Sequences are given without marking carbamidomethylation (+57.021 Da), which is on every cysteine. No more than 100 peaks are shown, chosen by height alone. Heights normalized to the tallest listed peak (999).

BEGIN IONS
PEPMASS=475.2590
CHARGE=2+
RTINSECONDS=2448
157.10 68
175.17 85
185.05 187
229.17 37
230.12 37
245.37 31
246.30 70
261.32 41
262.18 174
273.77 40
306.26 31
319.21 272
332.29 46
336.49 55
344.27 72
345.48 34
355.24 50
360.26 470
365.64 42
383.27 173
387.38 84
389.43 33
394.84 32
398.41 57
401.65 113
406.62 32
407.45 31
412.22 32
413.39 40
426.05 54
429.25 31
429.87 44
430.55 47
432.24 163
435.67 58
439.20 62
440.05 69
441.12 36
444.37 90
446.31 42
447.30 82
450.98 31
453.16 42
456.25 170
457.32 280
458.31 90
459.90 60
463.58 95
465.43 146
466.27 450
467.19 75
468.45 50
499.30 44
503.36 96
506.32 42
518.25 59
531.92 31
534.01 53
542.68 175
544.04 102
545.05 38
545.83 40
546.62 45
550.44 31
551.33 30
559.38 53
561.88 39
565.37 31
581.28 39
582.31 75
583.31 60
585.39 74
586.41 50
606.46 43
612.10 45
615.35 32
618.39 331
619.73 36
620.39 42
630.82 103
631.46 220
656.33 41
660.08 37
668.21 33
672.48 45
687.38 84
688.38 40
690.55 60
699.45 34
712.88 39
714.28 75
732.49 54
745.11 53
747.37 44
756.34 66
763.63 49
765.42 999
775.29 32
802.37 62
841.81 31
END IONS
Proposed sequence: AIFDALGSR
P(correct): 0.99
Modified residues: none
Molecular formula: C42H68N12O13
Calculated mass: 948.5029 Da
Error: +0.6 ppm
Share of listed intensity explained: 39%
Bond coverage: 7 of 8
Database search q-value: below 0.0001
Measured neutral mass: 948.503 Da
Residues the ladder does not order: A1-I2
Interpreted peaks: y1 (175.17), y2 (262.18), y3 (319.21), y4 (432.24), y5 (503.36), y6 (618.39), y7 (765.42), y7²⁺ (383.27), b2 (185.05), b3 (332.29), b4 (447.30), b5 (518.25), b6 (631.46), b4-H2O (429.25), prec-H2O²⁺ (466.27)

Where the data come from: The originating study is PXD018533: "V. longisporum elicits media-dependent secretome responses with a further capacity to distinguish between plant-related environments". Organism(s): Verticillium longisporum. Sample conditions: strain: Vl43; material: culture supernatant (exoproteome); medium: simulated xylem medium; time: 4 days in test medium after 4 days pre-culture. Proteolytic enzyme: trypsin. Instrument = LTQ Orbitrap Velos; fragmentation = CID. Expect fragment mass errors of up to 0.5 m/z.